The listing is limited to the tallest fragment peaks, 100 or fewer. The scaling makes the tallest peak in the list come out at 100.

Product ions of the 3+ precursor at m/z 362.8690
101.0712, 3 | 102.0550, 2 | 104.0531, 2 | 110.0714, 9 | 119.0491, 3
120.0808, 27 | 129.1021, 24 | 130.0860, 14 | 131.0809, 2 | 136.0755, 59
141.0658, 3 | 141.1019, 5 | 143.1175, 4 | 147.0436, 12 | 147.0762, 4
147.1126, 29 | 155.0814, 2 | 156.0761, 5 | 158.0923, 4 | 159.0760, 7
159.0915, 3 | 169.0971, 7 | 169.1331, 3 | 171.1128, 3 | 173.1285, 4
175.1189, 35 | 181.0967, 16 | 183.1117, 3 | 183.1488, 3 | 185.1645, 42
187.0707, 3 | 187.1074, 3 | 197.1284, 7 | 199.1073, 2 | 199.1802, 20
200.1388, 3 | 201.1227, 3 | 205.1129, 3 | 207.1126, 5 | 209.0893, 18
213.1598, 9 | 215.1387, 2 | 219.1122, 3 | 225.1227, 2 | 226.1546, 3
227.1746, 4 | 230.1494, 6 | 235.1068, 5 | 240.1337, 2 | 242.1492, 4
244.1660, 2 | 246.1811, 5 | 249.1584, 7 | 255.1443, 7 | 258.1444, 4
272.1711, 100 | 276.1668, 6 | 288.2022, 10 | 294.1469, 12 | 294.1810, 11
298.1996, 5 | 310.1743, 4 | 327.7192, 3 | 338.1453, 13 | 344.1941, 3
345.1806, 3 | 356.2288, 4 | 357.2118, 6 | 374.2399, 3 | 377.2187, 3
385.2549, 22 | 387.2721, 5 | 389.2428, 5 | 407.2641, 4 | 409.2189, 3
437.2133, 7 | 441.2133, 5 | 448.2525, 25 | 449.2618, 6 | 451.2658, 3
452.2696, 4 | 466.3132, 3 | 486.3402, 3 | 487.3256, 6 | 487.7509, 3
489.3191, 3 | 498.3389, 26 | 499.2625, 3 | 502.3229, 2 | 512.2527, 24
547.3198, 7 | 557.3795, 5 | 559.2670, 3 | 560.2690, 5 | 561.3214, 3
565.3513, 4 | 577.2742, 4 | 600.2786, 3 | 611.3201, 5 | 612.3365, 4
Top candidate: AHEVYLQVK, probability 0.99
Modifications: none
Formula: C50H79N13O14
Theoretical neutral mass: 1085.5869 Da
Mass error: -1.6 ppm
Backbone bonds with an ion: 6 of 8
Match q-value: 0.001
Measured neutral mass: 1085.585 Da
Assigned peaks: 147.1126 [y1]; 246.1811 [y2]; 374.2399 [y3]; 487.3256 [y4]; 244.1660 [y4++]; 338.1453 [b3]; 437.2133 [b4]; 219.1122 [b4++]; 600.2786 [b5]; 129.1021 [y1-H2O]; 130.0860 [y1-NH3]; 356.2288 [y3-H2O]; 357.2118 [y3-NH3]; 409.2189 [a4]; 101.0712 [imm(Q)]; 102.0550 [imm(E)]; 110.0714 [imm(H)]; 136.0755 [imm(Y)]

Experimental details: The sample comes from Arabidopsis thaliana. Sample details: material: anthers; time: flower stage 12-15; genotype: wild type; extract: anti-FLAG immunoprecipitation. Cleaved with trypsin. The spectra come from LTQ, and fragmentation was by HCD.